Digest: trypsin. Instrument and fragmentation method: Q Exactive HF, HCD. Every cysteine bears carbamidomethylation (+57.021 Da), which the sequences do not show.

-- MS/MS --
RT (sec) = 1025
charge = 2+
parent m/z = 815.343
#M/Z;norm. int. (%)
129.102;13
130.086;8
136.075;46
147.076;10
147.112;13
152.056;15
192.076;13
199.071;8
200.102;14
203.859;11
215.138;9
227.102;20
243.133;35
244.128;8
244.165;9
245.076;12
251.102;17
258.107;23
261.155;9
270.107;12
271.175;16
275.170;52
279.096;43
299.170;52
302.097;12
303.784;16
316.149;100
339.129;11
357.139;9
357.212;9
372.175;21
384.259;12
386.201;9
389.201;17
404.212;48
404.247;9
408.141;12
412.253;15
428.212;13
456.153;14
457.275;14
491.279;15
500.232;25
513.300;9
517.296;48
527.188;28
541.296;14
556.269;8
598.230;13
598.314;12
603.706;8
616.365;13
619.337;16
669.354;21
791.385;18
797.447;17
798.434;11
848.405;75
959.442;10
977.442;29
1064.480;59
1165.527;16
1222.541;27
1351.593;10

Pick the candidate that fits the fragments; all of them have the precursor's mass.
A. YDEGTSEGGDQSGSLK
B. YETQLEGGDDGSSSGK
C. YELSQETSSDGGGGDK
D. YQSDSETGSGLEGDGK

Answer: A

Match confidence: confident, 99%
Peaks accounted for: {"129.102": "y1-H2O", "130.086": "y1-NH3", "136.075": "immonium Y", "147.112": "y1", "251.102": "a2", "279.096": "b2", "302.097": "DEG internal", "404.247": "y4", "408.141": "b3", "491.279": "y5", "619.337": "y6", "791.385": "y8", "848.405": "y9", "959.442": "y10-H2O", "977.442": "y10", "1064.480": "y11", "1165.527": "y12", "1222.541": "y13", "1351.593": "y14"}